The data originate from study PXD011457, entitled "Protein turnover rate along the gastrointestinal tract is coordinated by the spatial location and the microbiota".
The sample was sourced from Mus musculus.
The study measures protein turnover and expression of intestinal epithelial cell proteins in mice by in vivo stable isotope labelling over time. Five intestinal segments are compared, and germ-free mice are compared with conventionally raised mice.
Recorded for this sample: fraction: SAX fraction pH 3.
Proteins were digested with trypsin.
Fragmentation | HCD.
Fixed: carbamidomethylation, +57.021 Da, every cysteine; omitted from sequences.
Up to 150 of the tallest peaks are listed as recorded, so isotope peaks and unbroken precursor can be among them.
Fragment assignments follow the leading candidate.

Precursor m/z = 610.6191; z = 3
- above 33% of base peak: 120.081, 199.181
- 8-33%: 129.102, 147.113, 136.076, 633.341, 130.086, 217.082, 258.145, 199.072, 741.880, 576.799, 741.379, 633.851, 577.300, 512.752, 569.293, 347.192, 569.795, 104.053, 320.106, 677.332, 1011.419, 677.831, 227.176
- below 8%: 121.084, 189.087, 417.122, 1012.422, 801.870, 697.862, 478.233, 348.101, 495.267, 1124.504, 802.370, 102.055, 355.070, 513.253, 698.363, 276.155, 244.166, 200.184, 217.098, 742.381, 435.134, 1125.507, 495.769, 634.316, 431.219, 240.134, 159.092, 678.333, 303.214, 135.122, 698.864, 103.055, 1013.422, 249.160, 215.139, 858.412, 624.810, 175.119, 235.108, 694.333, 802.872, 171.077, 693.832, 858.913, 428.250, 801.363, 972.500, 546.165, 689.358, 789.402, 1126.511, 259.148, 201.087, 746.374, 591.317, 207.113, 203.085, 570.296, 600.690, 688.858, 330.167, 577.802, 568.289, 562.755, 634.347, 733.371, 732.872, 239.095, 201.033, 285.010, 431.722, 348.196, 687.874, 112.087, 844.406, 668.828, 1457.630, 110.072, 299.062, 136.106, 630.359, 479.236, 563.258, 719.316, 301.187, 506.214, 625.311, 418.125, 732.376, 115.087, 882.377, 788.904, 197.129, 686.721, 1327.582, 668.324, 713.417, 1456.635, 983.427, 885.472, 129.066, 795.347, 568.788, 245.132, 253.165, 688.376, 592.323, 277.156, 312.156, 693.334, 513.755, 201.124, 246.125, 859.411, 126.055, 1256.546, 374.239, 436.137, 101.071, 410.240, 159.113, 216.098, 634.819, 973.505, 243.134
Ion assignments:
m/z 129.102: y1-18
m/z 147.113: y1
m/z 136.076: Imm-Y
m/z 130.086: y1-17
m/z 258.145: y2-18
m/z 347.192: y3
m/z 104.053: Imm-M
m/z 478.233: y4
m/z 102.055: Imm-E
m/z 276.155: y2
m/z 259.148: y2-18 M+1
m/z 330.167: y3-17
m/z 348.196: y3 M+1
m/z 112.087: Imm-R-17
m/z 479.236: y4 M+1
m/z 732.376: b6
m/z 277.156: y2 M+1
m/z 101.071: Imm-Q
Call: VLSEM(ox)REQYEAMAEK
Estimated probability: 0.80
Other contenders: other (0.20)